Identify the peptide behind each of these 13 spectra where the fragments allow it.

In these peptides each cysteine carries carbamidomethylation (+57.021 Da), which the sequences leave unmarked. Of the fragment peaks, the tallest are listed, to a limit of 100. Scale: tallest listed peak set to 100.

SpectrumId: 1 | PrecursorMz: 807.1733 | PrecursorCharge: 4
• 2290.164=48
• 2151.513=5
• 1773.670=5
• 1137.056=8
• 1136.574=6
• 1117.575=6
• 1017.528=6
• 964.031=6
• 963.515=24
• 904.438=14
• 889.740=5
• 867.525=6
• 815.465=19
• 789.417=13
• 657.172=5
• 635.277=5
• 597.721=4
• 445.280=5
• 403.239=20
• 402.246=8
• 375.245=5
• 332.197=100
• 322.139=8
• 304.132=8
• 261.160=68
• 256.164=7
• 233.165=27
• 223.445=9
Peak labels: none
Putative peptide: not identified

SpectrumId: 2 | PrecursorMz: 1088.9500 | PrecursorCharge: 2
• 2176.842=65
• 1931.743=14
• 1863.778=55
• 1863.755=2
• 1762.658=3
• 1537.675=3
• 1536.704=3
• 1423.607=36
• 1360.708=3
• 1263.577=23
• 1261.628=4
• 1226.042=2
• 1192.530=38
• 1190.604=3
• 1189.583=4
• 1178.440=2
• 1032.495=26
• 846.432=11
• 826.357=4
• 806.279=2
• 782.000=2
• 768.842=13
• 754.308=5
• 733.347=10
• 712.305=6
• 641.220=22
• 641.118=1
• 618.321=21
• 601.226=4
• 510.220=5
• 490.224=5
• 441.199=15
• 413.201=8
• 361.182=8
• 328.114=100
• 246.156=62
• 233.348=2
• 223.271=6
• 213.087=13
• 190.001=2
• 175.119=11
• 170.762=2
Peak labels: none
Putative peptide: no peptide assigned

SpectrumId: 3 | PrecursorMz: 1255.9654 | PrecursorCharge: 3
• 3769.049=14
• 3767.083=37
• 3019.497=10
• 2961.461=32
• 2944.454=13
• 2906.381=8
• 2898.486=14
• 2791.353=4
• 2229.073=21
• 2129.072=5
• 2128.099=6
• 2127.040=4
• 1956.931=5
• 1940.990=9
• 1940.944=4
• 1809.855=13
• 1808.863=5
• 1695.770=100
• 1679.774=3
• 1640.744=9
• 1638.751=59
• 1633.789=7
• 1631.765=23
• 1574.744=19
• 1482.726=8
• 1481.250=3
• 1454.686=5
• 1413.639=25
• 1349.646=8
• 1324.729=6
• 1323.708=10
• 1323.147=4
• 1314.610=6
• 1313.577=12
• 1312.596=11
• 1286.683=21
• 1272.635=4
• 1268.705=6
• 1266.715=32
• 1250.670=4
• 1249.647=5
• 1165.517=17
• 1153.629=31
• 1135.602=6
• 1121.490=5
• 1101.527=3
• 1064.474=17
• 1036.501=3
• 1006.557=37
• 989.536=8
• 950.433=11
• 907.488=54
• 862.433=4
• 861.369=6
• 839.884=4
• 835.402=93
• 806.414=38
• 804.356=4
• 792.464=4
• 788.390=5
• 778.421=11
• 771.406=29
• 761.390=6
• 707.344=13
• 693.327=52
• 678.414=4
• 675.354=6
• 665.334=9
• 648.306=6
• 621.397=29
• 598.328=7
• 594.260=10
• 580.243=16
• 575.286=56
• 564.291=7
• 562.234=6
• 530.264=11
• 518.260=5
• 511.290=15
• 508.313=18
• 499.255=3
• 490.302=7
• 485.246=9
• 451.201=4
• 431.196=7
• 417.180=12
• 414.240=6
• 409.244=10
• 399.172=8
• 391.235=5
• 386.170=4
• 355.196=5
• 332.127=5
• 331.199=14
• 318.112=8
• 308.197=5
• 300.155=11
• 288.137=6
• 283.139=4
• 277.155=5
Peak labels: none
Putative peptide: unassigned

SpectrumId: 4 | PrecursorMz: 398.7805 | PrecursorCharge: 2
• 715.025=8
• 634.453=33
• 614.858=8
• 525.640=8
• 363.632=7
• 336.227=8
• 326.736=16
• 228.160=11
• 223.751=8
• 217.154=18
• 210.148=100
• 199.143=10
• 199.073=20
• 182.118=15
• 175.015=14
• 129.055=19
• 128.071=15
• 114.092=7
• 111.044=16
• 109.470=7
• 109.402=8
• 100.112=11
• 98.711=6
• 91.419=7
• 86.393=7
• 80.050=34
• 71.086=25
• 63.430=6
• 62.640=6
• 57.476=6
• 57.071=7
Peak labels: none
Putative peptide: unknown

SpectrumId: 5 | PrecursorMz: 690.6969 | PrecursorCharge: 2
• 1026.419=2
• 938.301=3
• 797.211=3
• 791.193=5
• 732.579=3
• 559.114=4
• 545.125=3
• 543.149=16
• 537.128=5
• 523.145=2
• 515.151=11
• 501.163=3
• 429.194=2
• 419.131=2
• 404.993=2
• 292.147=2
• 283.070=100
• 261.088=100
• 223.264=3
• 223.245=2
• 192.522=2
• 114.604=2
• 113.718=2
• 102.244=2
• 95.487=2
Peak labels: none
Putative peptide: no peptide assigned

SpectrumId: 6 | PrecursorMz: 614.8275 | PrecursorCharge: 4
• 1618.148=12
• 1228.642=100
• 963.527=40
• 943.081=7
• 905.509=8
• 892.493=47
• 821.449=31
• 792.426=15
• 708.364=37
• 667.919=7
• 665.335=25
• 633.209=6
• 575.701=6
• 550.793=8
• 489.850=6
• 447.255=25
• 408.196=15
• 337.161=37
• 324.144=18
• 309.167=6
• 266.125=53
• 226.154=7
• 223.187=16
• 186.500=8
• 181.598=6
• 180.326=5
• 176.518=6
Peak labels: none
Putative peptide: unknown

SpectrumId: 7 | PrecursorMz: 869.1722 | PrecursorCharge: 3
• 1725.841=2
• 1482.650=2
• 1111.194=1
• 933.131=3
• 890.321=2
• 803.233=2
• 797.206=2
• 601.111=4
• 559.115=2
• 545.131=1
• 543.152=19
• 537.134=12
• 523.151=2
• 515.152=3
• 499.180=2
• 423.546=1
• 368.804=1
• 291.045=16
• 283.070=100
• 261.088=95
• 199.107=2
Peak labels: none
Putative peptide: not identified

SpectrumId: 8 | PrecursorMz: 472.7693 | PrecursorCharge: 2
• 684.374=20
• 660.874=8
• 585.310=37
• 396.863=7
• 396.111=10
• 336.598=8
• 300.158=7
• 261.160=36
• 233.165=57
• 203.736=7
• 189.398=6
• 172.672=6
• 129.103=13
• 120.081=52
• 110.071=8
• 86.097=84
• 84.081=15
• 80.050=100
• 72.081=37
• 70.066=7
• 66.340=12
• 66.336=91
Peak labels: 70.066 is immonium P, 72.081 is immonium V, 86.097 is immonium L/I, 120.081 is immonium F, 233.165 is a2, 261.160 is b2, 585.310 is y5, 684.374 is y6
Putative peptide: FLVNPQAR
Estimated confidence: possible
Other possibilities: none found

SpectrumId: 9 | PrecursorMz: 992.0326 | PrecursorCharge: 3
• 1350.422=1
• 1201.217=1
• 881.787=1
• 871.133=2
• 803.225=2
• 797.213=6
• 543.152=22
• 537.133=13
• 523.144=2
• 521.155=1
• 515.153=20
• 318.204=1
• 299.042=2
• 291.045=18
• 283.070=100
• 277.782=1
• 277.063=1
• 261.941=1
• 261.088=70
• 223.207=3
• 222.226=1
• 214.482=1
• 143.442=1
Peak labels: none
Putative peptide: unknown

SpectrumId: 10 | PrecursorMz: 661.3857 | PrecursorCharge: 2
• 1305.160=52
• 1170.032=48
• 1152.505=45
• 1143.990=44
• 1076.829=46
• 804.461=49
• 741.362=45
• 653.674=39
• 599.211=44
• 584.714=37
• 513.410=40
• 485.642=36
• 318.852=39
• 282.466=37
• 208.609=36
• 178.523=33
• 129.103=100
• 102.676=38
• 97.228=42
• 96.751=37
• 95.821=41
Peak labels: 804.461 is b7
Putative peptide: KIFEGTKPVFR
Estimated confidence: possible
Other possibilities: none found

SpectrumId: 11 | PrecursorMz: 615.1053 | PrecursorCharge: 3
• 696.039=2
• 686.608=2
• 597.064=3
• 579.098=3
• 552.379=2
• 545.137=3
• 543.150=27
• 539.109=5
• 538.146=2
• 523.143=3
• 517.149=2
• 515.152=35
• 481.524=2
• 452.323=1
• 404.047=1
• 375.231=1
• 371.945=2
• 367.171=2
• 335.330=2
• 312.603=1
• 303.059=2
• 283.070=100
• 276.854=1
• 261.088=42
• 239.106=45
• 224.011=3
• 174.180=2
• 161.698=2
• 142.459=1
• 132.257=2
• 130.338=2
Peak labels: none
Putative peptide: not identified

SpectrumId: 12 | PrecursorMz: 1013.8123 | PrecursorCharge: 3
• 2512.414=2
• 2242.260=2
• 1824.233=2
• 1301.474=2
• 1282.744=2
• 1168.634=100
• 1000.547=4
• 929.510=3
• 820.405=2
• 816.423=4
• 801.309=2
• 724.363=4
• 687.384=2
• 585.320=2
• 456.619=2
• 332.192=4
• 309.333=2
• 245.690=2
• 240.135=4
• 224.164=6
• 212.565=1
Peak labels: none
Putative peptide: unknown

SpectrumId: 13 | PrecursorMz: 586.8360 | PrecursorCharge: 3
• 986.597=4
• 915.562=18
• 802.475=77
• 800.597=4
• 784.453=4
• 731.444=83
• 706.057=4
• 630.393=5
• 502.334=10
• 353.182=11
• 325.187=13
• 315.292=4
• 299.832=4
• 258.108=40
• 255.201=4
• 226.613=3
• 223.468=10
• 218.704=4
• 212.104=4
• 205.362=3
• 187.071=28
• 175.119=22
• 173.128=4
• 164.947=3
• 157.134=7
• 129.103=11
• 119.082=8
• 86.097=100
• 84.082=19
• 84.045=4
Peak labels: none
Putative peptide: no reliable match

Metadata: The sample analysed here came from Nitrososphaera viennensis EN76. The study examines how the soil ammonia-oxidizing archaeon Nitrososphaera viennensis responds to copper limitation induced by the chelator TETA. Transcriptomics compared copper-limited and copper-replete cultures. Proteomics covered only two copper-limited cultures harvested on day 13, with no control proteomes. Digestion enzyme: trypsin. The data come from Q Exactive Plus. Processing: isotope clusters collapsed and converted to charge 1; other peaks left as measured.